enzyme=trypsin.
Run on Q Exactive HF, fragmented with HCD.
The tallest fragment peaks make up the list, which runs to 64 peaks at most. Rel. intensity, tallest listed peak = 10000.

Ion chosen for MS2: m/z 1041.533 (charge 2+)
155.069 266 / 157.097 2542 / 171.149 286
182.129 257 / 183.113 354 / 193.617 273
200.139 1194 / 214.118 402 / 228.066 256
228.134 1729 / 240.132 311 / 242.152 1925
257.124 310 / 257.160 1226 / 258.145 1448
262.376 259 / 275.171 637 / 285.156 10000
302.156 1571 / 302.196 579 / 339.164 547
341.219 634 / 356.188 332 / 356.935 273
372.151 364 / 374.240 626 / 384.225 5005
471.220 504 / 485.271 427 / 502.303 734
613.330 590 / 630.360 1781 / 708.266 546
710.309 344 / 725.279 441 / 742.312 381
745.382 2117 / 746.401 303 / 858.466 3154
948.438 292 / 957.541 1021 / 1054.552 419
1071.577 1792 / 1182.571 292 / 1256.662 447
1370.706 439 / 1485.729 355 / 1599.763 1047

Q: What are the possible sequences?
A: [Carbamyl]-IQVVNDNGQNVLDQQVQK (0.90)

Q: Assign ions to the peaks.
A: 275.17 (y2) | 374.24 (y3) | 502.30 (y4) | 630.36 (y5) | 745.38 (y6) | 858.47 (y7) | 957.54 (y8) | 1071.58 (y9) | 1256.66 (y11) | 1370.71 (y12) | 1485.73 (y13) | 1599.76 (y14) | 157.10 (b1) | 285.16 (b2) | 384.23 (b3) | 258.15 (y2-NH3) | 485.27 (y4-NH3) | 613.33 (y5-NH3) | 1054.55 (y9-NH3) | 257.16 (a2) | 200.14 (int(QV-CO)) | 214.12 (int(VN)) | 228.13 (int(QV)) | 257.12 (int(QQ)) | 372.15 (int(DQQ)) | 471.22 (int(DQQV))

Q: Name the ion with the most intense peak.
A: It is b2 at m/z 285.156: the first 2 residues (IQ), charge 1+.

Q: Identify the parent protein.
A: 12S seed storage protein CRC (CRC, Q96318), residues 414 to 431 (not unique: other genes encoding it, 2).